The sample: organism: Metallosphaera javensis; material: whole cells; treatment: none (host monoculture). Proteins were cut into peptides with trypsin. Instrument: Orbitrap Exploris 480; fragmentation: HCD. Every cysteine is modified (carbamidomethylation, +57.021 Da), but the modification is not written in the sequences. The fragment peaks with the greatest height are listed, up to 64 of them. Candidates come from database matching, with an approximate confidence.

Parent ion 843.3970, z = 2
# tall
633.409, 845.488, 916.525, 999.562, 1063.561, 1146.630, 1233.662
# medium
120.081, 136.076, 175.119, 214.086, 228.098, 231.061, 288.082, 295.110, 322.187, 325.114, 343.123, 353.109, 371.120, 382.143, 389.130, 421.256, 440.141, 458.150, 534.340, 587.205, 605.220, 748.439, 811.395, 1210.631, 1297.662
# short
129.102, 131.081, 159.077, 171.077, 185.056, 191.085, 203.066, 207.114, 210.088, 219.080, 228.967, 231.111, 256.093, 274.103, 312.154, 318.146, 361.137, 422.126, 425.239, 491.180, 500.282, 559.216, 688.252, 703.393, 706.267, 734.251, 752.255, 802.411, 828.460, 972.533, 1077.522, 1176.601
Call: EDGSSFM[Oxidation]APDVLVFR 99%
Modified residues: oxidation on M7; Intensity explained: 76%; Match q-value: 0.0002; Neutral mass: 1684.779 Da; Residues the ladder does not order: E1-S4
Fragment ions:
F immonium	120.081
y1	175.119
M[Oxidation]A-CO internal	191.085
M[Oxidation]A internal	219.080
a3	274.103
FM[Oxidation] internal	295.110
PDV internal	312.154
y2	322.187
a4	361.137
b4-H2O	371.120
SFM[Oxidation] internal	382.143
b4	389.130
y3	421.256
PDVL internal	425.239
b5-H2O	458.150
y4	534.340
b6-H2O	605.220
y5	633.409
b7-CH4SO	706.267
y6	748.439
b7-H2O	752.255
precursor-CH4SO(2+)	811.395
y7-NH3	828.460
y7	845.488
y8	916.525
y9-CH4SO	999.562
y9	1063.561
y10-CH4SO	1146.630
y10	1210.631
y11-CH4SO	1233.662
y11	1297.662